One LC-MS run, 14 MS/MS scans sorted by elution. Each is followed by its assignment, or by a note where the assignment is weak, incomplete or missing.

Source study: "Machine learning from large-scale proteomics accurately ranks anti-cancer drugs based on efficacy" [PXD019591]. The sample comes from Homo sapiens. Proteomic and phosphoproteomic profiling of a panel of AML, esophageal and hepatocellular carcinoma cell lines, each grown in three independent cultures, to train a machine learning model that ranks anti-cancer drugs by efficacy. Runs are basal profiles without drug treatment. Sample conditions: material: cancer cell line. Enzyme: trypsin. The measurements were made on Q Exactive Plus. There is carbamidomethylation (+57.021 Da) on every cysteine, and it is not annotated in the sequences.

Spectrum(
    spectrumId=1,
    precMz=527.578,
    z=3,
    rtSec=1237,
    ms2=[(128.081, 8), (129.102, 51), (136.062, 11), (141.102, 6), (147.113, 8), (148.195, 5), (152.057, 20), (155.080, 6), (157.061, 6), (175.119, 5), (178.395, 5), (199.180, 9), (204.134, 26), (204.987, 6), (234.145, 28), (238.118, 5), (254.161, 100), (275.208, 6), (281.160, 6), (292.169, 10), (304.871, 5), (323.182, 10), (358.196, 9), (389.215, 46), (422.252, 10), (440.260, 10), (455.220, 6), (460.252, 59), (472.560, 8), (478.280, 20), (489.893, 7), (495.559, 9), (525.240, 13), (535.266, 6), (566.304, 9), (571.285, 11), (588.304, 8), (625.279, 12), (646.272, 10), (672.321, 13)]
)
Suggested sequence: RPS[+79.9663]VGSQSNQAGQGK, probability 35% or RPSVGSQS[+79.9663]NQAGQGK, probability 30% or RPSVGS[+79.9663]QSNQAGQGK, probability 30%
From protein: Histone lysine demethylase PHF8 (PHF8, Q9UPP1)
Neutral mass: 1579.712 Da
Annotated peaks for the leading candidate:
129.102,y1-H2O
147.113,y1
204.134,y2
254.161,b2
323.182,b3-H3PO4
389.215,y4
422.252,b4-H3PO4
460.252,y5
566.304,b6-H3PO4
571.285,y6-NH3
646.272,b6-H2O

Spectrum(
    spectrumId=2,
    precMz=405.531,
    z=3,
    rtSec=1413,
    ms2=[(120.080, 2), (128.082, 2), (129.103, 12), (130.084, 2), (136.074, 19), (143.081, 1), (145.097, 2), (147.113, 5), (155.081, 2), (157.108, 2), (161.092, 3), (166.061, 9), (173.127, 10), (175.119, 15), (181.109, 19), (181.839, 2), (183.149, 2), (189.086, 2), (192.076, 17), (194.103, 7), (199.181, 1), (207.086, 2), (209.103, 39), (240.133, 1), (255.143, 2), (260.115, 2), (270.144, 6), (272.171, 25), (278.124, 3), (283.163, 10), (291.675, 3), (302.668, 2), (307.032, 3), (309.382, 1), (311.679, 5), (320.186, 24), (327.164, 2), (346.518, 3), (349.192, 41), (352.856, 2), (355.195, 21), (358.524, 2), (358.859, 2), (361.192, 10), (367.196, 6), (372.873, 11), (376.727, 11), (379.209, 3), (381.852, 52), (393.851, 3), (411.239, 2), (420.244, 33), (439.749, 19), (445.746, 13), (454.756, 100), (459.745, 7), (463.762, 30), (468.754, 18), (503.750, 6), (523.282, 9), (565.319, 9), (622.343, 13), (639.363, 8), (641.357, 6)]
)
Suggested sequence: AHS[+79.9663]SLGPGRPR, probability 90% or AHSS[+79.9663]LGPGRPR, probability 10%
Chemical formula: C47H80N19O17P
From protein: Phosphatidylinositol polyphosphate 5-phosphatase type IV (INPP5E, Q9NRR6)
Neutral mass: 1213.571 Da
Order not fixed by the main ion series: P7-R9
Annotated peaks for the leading candidate:
155.081,int GP
157.108,y1-H2O
175.119,y1
181.109,a2
209.103,b2
255.143,y2-NH3
272.171,y2
278.124,b3-H3PO4
283.163,y5-NH3^2
291.675,y5^2
311.679,y6-NH3^2
320.186,y6^2
355.195,int SLGP
372.873,prec-H3PO4^3
376.727,y7^2
381.852,y10^3
411.239,y3-NH3
420.244,y8^2
454.756,y9-H3PO4^2
503.750,y9^2
523.282,y10-H3PO4^2
565.319,y5-NH3
622.343,y6-NH3
639.363,y6

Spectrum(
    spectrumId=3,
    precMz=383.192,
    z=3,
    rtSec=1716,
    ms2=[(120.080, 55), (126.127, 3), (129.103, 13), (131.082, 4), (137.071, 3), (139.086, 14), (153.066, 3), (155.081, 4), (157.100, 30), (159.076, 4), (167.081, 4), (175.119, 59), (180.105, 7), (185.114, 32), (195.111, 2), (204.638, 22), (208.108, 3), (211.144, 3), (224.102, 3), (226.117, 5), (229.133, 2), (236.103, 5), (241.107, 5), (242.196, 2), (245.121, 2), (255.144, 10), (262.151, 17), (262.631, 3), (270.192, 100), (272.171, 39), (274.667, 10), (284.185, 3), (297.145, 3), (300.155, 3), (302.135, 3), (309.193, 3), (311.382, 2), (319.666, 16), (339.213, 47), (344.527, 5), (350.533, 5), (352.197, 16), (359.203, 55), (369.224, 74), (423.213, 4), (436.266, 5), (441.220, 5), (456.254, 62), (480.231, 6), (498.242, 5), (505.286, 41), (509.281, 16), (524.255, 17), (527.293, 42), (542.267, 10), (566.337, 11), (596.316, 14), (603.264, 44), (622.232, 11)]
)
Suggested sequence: RLS[+79.9663]PSASPPR, probability 90% or RLSPS[+79.9663]ASPPR, probability 5%
Chemical formula: C45H79N16O17P
From protein: Serine/arginine repetitive matrix protein 1 (SRRM1, Q8IYB3)
Neutral mass: 1146.554 Da
Order not fixed by the main ion series: R1-L2, S3-S5
Annotated peaks for the leading candidate:
131.082,int SA-CO
159.076,int SA
175.119,y1
185.114,y3^2
195.111,int PP
242.196,a2
255.144,y2-NH3
262.151,b5-H3PO4^2
270.192,b2
272.171,y2
302.135,b5-H2O^2
339.213,b3-H3PO4
350.533,prec-H3PO4^3
352.197,y3-NH3
369.224,y3
436.266,b4-H3PO4
456.254,y4
509.281,y5-H2O
527.293,y5
596.316,y6-H2O
603.264,b5-H2O

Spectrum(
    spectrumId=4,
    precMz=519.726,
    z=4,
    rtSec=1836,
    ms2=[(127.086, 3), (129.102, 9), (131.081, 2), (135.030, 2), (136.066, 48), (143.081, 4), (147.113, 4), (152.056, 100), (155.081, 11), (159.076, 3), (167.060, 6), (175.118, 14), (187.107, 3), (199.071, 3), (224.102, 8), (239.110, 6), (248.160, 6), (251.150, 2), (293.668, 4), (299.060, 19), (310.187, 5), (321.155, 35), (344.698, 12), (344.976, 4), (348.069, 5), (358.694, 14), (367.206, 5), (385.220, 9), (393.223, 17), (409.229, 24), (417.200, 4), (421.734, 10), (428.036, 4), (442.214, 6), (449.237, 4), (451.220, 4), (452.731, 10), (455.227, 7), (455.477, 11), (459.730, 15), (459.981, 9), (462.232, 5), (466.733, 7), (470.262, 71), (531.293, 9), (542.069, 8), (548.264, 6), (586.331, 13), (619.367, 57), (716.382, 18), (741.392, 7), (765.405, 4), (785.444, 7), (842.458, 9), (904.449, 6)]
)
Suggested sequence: TS[+79.9663]S[+79.9663]KHKEDVYENLHTK, probability 35% or T[+79.9663]S[+79.9663]SKHKEDVYENLHTK, probability 30% or T[+79.9663]SS[+79.9663]KHKEDVYENLHTK, probability 25%
From protein: Tyrosine-protein phosphatase non-receptor type 6 (PTPN6, P29350)
Neutral mass: 2074.875 Da
Annotated peaks for the leading candidate:
129.102,y1-H2O
147.113,y1
248.160,y2
367.206,y3-H2O
385.220,y3
452.731,y7^2
741.392,y6
904.449,y7

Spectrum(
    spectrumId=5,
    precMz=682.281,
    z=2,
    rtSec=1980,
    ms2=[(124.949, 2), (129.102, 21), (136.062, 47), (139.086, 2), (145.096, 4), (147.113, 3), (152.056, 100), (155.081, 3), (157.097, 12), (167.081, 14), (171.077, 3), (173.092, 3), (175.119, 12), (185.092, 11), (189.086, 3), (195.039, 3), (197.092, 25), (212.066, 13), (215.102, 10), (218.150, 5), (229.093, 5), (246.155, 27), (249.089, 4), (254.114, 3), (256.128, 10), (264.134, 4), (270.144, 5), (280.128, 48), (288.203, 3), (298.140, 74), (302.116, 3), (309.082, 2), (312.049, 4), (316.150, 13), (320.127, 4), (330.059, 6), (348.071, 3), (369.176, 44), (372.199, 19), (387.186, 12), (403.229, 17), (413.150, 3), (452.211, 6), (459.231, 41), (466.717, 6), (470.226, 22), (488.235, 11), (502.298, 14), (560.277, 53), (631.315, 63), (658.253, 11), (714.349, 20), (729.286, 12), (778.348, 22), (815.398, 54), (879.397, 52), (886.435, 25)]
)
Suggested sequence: [+42.0106]-ATTATM[+15.9949]ATSGS[+79.9663]AR, probability 95%
Chemical formula: C49H87N16O25PS
From protein: Eukaryotic initiation factor 4A-III (EIF4A3, P38919)
Neutral mass: 1362.547 Da
Order not fixed by the main ion series: A1-T2, T8-G10
Annotated peaks:
145.096,int TA-CO
155.081,int TA-H2O
171.077,int TS-H2O
173.092,int TA
175.119,y1
189.086,int TS
197.092,b2-H2O
215.102,b2
246.155,y2
249.089,int TM[+15.9949]
298.140,b3-H2O
302.116,int ATM[+15.9949]-H2O
316.150,b3
320.127,int ATM[+15.9949]
369.176,b4-H2O
372.199,y4-H3PO4
387.186,b4
413.150,y3
459.231,y5-H3PO4
470.226,b5-H2O
488.235,b5
560.277,y6-H3PO4
631.315,y7-H3PO4
658.253,y6
729.286,y7
778.348,y8-H3PO4
879.397,y9-H3PO4

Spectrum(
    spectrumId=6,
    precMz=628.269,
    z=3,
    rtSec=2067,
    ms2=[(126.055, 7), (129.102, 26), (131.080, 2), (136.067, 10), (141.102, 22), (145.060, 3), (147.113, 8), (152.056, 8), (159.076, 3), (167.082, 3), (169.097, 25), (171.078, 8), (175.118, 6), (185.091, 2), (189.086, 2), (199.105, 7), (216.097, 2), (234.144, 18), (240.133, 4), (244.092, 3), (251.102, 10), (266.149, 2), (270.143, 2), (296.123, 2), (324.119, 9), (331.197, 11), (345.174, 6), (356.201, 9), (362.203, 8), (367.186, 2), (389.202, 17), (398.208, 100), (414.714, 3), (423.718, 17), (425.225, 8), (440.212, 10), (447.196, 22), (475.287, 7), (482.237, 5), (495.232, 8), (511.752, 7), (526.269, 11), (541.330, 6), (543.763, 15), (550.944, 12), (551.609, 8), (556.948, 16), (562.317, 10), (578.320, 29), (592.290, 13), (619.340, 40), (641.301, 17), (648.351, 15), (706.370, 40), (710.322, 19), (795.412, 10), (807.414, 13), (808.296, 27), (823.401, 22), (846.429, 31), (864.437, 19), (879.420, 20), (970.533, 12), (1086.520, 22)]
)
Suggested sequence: RAQS[+79.9663]TDS[+79.9663]LGTSGSLQSK, probability 80% or RAQST[+79.9663]DS[+79.9663]LGTSGSLQSK, probability 20%
From protein: Rab GTPase-binding effector protein 1 (RABEP1, Q15276)
Neutral mass: 1881.785 Da
Annotated peaks for the leading candidate:
129.102,y1-H2O
147.113,y1
234.144,y2
345.174,y3-NH3
356.201,b3
362.203,y3
423.718,y9-H2O^2
425.225,b4-H3PO4
475.287,y4
526.269,b5-H3PO4
562.317,y5
619.340,y6
641.301,b6-H3PO4
706.370,y7
807.414,y8
808.296,b7-H3PO4
846.429,y9-H2O
864.437,y9

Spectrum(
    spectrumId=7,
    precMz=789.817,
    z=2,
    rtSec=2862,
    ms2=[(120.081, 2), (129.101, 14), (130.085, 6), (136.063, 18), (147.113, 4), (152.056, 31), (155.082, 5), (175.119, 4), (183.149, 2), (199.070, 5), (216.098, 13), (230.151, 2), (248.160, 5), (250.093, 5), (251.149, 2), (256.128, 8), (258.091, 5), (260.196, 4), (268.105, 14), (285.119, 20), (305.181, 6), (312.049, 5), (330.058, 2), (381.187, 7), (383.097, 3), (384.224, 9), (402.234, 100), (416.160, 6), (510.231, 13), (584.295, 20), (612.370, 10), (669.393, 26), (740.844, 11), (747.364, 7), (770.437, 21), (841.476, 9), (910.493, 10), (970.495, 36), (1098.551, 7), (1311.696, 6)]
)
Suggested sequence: TNS[+79.9663]MGS[+79.9663]ATGPLPGTK, probability 99%
Chemical formula: C58H101N17O28P2S
From protein: Zinc finger protein 609 (ZNF609, O15014)
Neutral mass: 1577.619 Da
Order not fixed by the main ion series: T1-N2, M4-S6, P10-L11
Annotated peaks:
129.101,y1-H2O
130.085,y1-NH3
147.113,y1
155.082,int GP
199.070,b2-NH3
216.098,b2
230.151,y2-H2O
248.160,y2
256.128,int TGP
285.119,b3-H3PO4
305.181,y3
383.097,b3
384.224,y4-H2O
402.234,y4
416.160,b4-H3PO4
612.370,y6
669.393,y7
770.437,y8
841.476,y9
910.493,y10-H3PO4
1098.551,y12-H3PO4

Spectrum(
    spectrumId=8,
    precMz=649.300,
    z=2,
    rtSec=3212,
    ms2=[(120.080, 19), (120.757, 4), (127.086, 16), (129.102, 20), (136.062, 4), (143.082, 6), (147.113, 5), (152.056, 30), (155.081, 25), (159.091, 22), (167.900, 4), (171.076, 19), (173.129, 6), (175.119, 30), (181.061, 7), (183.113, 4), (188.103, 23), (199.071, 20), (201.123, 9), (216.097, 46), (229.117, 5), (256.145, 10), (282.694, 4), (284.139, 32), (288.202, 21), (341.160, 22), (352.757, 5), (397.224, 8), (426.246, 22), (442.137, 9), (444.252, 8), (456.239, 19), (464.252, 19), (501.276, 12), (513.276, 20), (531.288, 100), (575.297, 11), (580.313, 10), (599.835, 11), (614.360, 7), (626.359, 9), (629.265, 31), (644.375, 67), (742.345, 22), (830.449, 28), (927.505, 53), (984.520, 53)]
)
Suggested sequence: NTGPWLSSS[+79.9663]LR, probability 65% or NTGPWLSS[+79.9663]SLR, probability 30%
From protein: E3 ubiquitin-protein ligase MARCHF7 (MARCHF7, Q9H992)
Neutral mass: 1296.585 Da
Annotated peaks for the leading candidate:
127.086,int GP-CO
155.081,int GP
159.091,immonium W
173.129,int LS-CO
175.119,y1
183.113,int LS-H2O
188.103,a2
199.071,b2-NH3
201.123,int LS
216.097,b2
256.145,int PW-CO
284.139,int PW
288.202,y2
341.160,int GPW
397.224,int PWL
444.252,y4-H3PO4
464.252,y8-H3PO4^2
531.288,y5-H3PO4
629.265,y5
644.375,y6-H3PO4
742.345,y6
830.449,y7-H3PO4
927.505,y8-H3PO4
984.520,y9-H3PO4

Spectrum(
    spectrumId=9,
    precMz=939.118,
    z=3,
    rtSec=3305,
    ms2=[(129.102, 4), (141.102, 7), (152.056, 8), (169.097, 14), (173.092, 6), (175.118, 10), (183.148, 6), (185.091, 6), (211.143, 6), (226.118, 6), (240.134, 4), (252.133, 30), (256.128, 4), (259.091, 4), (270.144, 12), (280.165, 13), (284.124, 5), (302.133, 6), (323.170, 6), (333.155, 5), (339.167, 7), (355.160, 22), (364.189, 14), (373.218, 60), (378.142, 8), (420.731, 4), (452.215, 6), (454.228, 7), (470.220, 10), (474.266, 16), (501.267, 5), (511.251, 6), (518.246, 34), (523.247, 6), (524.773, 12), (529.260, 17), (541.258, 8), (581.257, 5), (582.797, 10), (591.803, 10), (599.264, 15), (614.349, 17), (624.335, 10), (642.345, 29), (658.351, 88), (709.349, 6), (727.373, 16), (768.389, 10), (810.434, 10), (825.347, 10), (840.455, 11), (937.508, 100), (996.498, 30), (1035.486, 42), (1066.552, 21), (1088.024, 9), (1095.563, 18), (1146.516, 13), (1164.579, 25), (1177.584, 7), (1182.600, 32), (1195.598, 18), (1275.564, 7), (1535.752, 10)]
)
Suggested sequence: LPSSSGLPAADVSPATAEEPLS[+79.9663]PSTPTR, probability 99%
Chemical formula: C117H192N31O47P
From protein: Zinc finger ZZ-type and EF-hand domain-containing protein 1 (ZZEF1, O43149)
Neutral mass: 2814.332 Da
Order not fixed by the main ion series: L1-P2, S3-G6, P8-A9, A10-D11, P14-E19, P20-L21, P23-S24, P26-T27
Annotated peaks:
141.102,int PA-CO
169.097,int PA
173.092,int AT
175.118,y1
183.148,a2
185.091,int PS
211.143,b2
240.134,int PAA
252.133,int PAT-H2O
256.128,int SPA
259.091,int EE
270.144,int PAT
280.165,b3-H2O
284.124,int DVS-H2O
302.133,int DVS
355.160,int PAAD
364.189,y7-H3PO4^2
373.218,y3
378.142,int PLS[+79.9663]
420.731,y8-H3PO4^2
454.228,b5-H2O
474.266,y4
501.267,a6
511.251,b6-H2O
518.246,y9^2
529.260,b6
541.258,int PAADVS
599.264,int PATAEE
614.349,a7
624.335,b7-H2O
642.345,b7
658.351,y6
727.373,y7-H3PO4
768.389,y15-H3PO4^2
810.434,b9
825.347,y7
840.455,y8-H3PO4
937.508,y9-H3PO4
996.498,b11
1035.486,y9
1066.552,y10-H3PO4
1095.563,b12
1146.516,y10-H2O
1164.579,b13-H2O
1182.600,b13
1195.598,y11-H3PO4
1275.564,y11-H2O

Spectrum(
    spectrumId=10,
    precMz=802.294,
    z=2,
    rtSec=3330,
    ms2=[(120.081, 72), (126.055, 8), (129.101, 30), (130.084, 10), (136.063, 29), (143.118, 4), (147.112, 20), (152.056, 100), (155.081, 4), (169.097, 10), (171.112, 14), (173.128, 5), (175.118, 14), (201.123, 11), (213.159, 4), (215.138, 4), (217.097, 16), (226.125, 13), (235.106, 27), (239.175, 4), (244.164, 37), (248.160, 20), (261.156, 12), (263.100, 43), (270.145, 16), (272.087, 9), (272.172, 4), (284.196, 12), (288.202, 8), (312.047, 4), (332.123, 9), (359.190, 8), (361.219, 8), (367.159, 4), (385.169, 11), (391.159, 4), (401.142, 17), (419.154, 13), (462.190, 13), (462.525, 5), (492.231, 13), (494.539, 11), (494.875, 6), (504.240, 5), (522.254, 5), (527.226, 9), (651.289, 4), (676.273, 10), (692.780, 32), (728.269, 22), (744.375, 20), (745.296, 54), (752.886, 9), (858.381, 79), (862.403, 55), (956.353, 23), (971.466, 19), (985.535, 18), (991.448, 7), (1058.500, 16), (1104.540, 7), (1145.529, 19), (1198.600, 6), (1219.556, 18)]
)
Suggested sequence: FDSSLLS[+79.9663]S[+79.9663]DDETK, probability 85% or FDSS[+79.9663]LLSS[+79.9663]DDETK, probability 5%
Chemical formula: C60H96N14O33P2
From protein: DNA excision repair protein ERCC-5 (ERCC5, P28715)
Neutral mass: 1602.573 Da
Order not fixed by the main ion series: F1-D2, S3-D9, D10-E11
Annotated peaks for the leading candidate:
120.081,immonium F
129.101,y1-H2O
130.084,y1-NH3
147.112,y1
235.106,a2
248.160,y2
263.100,b2
332.123,b3-H2O
359.190,y3-H2O
419.154,b4-H2O
492.231,y4
676.273,y6-H3PO4
956.353,y8-H3PO4

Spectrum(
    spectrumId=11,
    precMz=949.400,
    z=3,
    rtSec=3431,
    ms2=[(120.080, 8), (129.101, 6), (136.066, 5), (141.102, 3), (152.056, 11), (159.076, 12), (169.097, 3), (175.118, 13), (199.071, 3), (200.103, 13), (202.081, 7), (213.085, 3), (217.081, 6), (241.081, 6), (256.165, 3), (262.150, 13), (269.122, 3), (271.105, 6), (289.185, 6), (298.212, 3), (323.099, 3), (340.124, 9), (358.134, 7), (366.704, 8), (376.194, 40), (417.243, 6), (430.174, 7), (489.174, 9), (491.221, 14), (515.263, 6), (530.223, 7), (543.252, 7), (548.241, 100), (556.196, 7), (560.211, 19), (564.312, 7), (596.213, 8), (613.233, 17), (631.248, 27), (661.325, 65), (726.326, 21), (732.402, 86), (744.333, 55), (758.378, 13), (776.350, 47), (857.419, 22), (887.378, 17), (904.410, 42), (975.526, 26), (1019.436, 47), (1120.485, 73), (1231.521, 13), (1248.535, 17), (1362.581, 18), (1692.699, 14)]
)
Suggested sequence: SNSS[+79.9663]MAALIAQSENNQTDQDLGDNSR, probability 55% or SNS[+79.9663]SMAALIAQSENNQTDQDLGDNSR, probability 40%
From protein: Protein AF-10 (MLLT10, P55197)
Neutral mass: 2845.178 Da
Annotated peaks for the leading candidate:
175.118,y1
199.071,int SE-H2O
200.103,int AQ
202.081,b2
217.081,int SE
256.165,int AAL
262.150,y2
271.105,b3-H2O
298.212,int ALI
358.134,b4-H3PO4
376.194,y3
489.174,b5-H3PO4
491.221,y4
548.241,y5
560.211,b6-H3PO4
631.248,b7-H3PO4
661.325,y6
744.333,b8-H3PO4
776.350,y7
857.419,b9-H3PO4
887.378,y8-NH3
904.410,y8
1019.436,y9
1120.485,y10
1231.521,y11-NH3
1248.535,y11
1362.581,y12
1692.699,y15

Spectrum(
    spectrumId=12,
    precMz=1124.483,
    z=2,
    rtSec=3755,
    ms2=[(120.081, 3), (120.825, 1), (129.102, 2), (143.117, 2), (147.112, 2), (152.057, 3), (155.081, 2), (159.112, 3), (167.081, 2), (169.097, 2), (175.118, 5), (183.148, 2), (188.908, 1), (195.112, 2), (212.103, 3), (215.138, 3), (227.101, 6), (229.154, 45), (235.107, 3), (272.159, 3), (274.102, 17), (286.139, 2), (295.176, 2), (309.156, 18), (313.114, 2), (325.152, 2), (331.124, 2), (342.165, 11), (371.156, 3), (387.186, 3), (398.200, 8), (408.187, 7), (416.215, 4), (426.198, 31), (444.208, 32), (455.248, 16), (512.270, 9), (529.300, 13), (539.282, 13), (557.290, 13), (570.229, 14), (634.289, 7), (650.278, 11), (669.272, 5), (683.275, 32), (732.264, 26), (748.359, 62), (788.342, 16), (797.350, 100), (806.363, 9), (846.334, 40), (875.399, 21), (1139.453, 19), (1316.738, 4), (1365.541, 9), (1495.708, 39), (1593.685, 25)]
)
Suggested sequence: ADTKAQT[+79.9663]DIDSPQNLVT[+79.9663]DR, probability 45% or ADTKAQT[+79.9663]DIDS[+79.9663]PQNLVTDR, probability 25% or ADTKAQTDIDS[+79.9663]PQNLVT[+79.9663]DR, probability 5%
Neutral mass: 2246.951 Da
Annotated peaks for the leading candidate:
175.118,y1
398.200,b4-H2O
416.215,b4
570.229,y4
797.350,y6
1139.453,b10

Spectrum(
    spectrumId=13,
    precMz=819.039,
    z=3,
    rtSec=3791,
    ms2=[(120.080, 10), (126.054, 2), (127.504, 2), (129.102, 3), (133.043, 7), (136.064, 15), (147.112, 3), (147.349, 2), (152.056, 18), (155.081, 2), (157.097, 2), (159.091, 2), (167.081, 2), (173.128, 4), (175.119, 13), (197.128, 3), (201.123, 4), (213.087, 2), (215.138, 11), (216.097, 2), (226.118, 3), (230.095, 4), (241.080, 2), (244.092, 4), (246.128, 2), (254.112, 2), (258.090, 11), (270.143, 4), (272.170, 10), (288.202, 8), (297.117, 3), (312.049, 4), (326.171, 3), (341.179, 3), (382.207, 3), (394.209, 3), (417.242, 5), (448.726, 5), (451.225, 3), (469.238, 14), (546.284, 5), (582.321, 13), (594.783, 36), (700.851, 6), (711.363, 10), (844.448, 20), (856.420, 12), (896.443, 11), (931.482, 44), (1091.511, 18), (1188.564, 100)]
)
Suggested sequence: SLS[+79.9663]AGAIENACLPCSGGALEELR, probability 90% or S[+79.9663]LSAGAIENACLPCSGGALEELR, probability 5%
Chemical formula: C97H164N29O39PS2
From protein: Centrosomal protein of 152 kDa (CEP152, O94986)
Neutral mass: 2454.095 Da
Order not fixed by the main ion series: S1-L2, S3-L12, G16-L19
Annotated peaks for the leading candidate:
133.043,immonium C(cam)
173.128,a2
175.119,y1
201.123,b2
216.097,int EN-CO
230.095,int PC-CO
244.092,int EN
258.090,int PC
270.143,b3-H3PO4
288.202,y2
341.179,b4-H3PO4
417.242,y3
469.238,b6-H3PO4
546.284,y4
582.321,b7-H3PO4
594.783,y11^2
711.363,b8-H3PO4
844.448,y8
896.443,b10-H3PO4
931.482,y9
1091.511,y10
1188.564,y11

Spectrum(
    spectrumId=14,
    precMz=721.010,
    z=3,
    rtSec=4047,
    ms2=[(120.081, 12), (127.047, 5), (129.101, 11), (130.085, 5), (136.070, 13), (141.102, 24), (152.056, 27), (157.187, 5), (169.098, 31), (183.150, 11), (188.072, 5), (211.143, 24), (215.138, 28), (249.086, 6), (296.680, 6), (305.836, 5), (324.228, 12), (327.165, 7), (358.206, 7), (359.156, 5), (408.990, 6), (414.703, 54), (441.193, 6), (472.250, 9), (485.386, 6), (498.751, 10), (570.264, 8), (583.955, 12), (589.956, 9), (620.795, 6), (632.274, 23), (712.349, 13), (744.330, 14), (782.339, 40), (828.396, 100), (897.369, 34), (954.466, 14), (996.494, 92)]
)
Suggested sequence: GLSSGWSS[+79.9663]PLLPAPVCNPNK, probability 45% or GLSS[+79.9663]GWSSPLLPAPVCNPNK, probability 15% or GLS[+79.9663]SGWSSPLLPAPVCNPNK, probability 15% or GLSSGWS[+79.9663]SPLLPAPVCNPNK, probability 10%
From protein: PAS domain-containing serine/threonine-protein kinase (PASK, Q96RG2)
Neutral mass: 2160.008 Da
Annotated peaks for the leading candidate:
129.101,y1-H2O
130.085,y1-NH3
141.102,int PA-CO
169.098,int PA
183.150,int PL-CO
211.143,int PL
324.228,int PLL
327.165,b4-H2O
358.206,y3
414.703,y7^2
472.250,y4
498.751,y9^2
570.264,b6-H2O
632.274,y5
744.330,b8-H3PO4
828.396,y7
954.466,b10-H3PO4
996.494,y9